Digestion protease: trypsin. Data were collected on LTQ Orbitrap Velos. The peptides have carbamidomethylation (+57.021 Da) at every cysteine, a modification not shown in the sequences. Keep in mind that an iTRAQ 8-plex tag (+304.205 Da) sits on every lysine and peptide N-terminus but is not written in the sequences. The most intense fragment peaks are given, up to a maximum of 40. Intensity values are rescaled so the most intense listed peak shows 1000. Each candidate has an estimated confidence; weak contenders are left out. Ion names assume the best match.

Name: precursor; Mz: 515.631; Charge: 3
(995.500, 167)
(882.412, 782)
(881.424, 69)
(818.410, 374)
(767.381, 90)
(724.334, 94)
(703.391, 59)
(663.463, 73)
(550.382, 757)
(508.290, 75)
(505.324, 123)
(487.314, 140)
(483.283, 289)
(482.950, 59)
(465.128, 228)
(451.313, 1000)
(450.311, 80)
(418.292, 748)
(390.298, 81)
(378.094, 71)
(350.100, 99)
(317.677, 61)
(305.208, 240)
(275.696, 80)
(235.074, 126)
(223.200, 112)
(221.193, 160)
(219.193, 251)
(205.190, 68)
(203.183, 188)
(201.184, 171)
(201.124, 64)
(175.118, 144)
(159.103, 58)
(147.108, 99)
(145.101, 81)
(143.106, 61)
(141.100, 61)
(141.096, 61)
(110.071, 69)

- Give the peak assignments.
  y1	451.313
y2	550.382
y2^2+	275.696
y3	663.463
b1	418.292
b2	505.324
b4	767.381
b5	882.412
b6	995.500
b2-H2O	487.314
b4-CH4SO	703.391
b5-CH4SO	818.410
a1	390.298
internal SM[+15.9949]	235.074
internal SM[+15.9949]D	350.100
internal M[+15.9949]DD	378.094
internal SM[+15.9949]DD	465.128
cleaved tag	305.208

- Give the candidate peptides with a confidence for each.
  ISM[+15.9949]DDIVK [0.99]

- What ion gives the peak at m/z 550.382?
  At m/z 550.382: y2, corresponding to the last 2 residues (VK), charge 1+.

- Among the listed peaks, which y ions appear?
  y1, y2 and y3.

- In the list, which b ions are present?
  b1, b2, b4, b5 and b6.